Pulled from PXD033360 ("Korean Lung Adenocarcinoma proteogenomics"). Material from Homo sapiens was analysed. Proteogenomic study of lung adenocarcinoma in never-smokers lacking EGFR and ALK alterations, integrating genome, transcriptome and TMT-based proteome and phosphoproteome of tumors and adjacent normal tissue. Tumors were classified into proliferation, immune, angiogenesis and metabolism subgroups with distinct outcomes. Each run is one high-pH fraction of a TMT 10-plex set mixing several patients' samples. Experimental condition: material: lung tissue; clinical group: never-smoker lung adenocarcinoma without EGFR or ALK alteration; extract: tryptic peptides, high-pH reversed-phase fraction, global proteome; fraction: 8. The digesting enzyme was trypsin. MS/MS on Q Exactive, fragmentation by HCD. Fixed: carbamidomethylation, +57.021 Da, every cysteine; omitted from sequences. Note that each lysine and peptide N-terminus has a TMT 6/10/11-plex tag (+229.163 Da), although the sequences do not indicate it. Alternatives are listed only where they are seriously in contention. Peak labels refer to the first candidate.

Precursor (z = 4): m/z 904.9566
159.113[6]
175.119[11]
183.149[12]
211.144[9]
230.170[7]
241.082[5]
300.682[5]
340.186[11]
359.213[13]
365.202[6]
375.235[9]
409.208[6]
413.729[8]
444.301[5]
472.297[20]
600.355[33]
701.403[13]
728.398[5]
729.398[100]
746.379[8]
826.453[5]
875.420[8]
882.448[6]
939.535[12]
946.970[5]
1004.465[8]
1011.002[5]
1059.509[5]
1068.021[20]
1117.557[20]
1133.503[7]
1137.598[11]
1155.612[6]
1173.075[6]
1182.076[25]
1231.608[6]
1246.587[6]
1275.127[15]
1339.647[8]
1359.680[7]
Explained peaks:
| m/z | ion |
|---|---|
| 175.119 | y1 +R |
| 375.235 | y3 +SL |
| 746.379 | y6 +NQE |
| 875.420 | y7 +E |
| 1004.465 | y8 +E |
| 1133.503 | y9 +E |
| 1246.587 | y10 +L |
| 1359.680 | y11 +L |
| 882.448 | y14^2 +TFR |
| 946.970 | y15^2 +E |
| 1011.002 | y16^2 +Q |
| 1068.021 | y17^2 +N |
| 1117.557 | y18^2 +V |
| 1182.076 | y19^2 +E |
| 1231.608 | y20^2 +V |
| 1275.127 | y21^2 +S |
| 1339.647 | y22^2 +E |
| 359.213 | b1 +E |
| 472.297 | b2 +I |
| 600.355 | b3 +Q |
| 729.398 | b4 +E |
| 826.453 | b5 +P |
| 939.535 | b6 +L |
| 1155.612 | b8 +ES |
| 1059.509 | y17-NH3^2 |
| 1173.075 | y19-H2O^2 |
| 1137.598 | b8-H2O |
| 444.301 | a2 |
| 701.403 | a4 |
| 183.149 | int PL-CO |
| 211.144 | int PL |
| 340.186 | int EPL |
| 230.170 | intact tag |
Candidate: EIQEPLESVEVNQETFRLLEEENQESLR, probability 99%
PTMs: only the fixed ones
Precursor error: -3.7 ppm
From protein: Nestin (NES, P48681)